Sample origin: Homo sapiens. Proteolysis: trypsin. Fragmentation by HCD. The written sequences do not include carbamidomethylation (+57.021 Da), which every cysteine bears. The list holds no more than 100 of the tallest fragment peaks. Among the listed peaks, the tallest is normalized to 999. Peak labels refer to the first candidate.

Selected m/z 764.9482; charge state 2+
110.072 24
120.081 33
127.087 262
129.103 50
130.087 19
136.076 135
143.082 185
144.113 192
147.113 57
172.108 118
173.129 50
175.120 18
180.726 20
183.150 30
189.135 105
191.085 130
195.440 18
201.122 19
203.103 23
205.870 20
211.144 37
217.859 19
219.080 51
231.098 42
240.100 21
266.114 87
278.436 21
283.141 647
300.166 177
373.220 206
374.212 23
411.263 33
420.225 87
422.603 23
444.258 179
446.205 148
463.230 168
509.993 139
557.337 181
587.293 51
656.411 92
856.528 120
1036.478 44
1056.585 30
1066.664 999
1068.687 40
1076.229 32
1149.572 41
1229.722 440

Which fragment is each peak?
y1+ +R 175.120
y3+ +PT 373.220
y4+ +A 444.258
y5+ +L 557.337
y6+ +V 656.411
y8+ +SL 856.528
y10+ +PI 1066.664
y11+ +Y 1229.722
b1+ +[Carbamyl]-K 172.108
b2+ +Q 300.166
b3+ +Y 463.230
b2-NH3+ 283.141
b3-NH3+ 446.205
a1+ 144.113
int. IS-CO 173.129
int. PI-CO 183.150
int. IS 201.122
int. PI 211.144
int. PISL 411.263
imm Y 136.076

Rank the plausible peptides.
[Carbamyl]-KQYPISLVLAPTR - secure

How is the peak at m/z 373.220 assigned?
The peak at m/z 373.220 is y3+: the last 3 residues (PTR), charge 1+.

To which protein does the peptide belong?
ATP-dependent RNA helicase DDX3X (DDX3X, O00571), residues 264 to 276 (not unique: other genes encoding it, 1).

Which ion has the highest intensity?
Peak m/z 1066.664 -> y10+: the last 10 residues (PISLVLAPTR), charge 1+.